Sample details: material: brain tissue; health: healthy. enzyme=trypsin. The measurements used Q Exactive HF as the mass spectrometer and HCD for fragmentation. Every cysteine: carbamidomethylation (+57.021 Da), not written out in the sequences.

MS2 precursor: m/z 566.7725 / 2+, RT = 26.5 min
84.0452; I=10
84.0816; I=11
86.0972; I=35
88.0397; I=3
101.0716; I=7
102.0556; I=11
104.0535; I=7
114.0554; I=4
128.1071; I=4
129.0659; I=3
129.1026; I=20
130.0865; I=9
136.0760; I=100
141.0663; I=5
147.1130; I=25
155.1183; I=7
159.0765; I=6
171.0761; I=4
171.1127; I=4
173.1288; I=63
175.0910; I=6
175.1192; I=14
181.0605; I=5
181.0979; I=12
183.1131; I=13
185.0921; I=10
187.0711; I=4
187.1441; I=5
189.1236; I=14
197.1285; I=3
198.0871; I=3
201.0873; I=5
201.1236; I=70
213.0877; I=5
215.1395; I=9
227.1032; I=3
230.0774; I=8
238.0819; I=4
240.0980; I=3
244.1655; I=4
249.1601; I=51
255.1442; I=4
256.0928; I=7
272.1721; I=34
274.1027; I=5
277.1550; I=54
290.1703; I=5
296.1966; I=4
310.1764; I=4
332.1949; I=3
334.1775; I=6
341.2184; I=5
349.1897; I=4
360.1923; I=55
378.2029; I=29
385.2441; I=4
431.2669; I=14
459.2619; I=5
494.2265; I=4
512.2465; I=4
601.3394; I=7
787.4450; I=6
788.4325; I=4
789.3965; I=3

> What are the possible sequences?
VTEQYYAMK (0.90)

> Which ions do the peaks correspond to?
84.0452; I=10 imm E-H2O
84.0816; I=11 imm K-NH3
86.0972; I=35 ?
88.0397; I=3 ?
101.0716; I=7 imm Q
102.0556; I=11 imm E
104.0535; I=7 imm M
114.0554; I=4 ?
128.1071; I=4 ?
129.0659; I=3 ?
129.1026; I=20 y1-H2O
130.0865; I=9 y1-NH3
136.0760; I=100 imm Y
141.0663; I=5 ?
147.1130; I=25 y1
155.1183; I=7 ?
159.0765; I=6 ?
171.0761; I=4 ?
171.1127; I=4 ?
173.1288; I=63 a2
175.0910; I=6 ?
175.1192; I=14 ?
181.0605; I=5 ?
181.0979; I=12 ?
183.1131; I=13 b2-H2O
185.0921; I=10 ?
187.0711; I=4 ?
187.1441; I=5 ?
189.1236; I=14 ?
197.1285; I=3 ?
198.0871; I=3 ?
201.0873; I=5 ?
201.1236; I=70 b2
213.0877; I=5 ?
215.1395; I=9 ?
227.1032; I=3 ?
230.0774; I=8 ?
238.0819; I=4 ?
240.0980; I=3 ?
244.1655; I=4 ?
249.1601; I=51 ?
255.1442; I=4 ?
256.0928; I=7 ?
272.1721; I=34 ?
274.1027; I=5 ?
277.1550; I=54 ?
290.1703; I=5 ?
296.1966; I=4 ?
310.1764; I=4 ?
332.1949; I=3 ?
334.1775; I=6 ?
341.2184; I=5 ?
349.1897; I=4 y3
360.1923; I=55 ?
378.2029; I=29 ?
385.2441; I=4 ?
431.2669; I=14 ?
459.2619; I=5 ?
494.2265; I=4 ?
512.2465; I=4 y4
601.3394; I=7 ?
787.4450; I=6 ?
788.4325; I=4 ?
789.3965; I=3 ?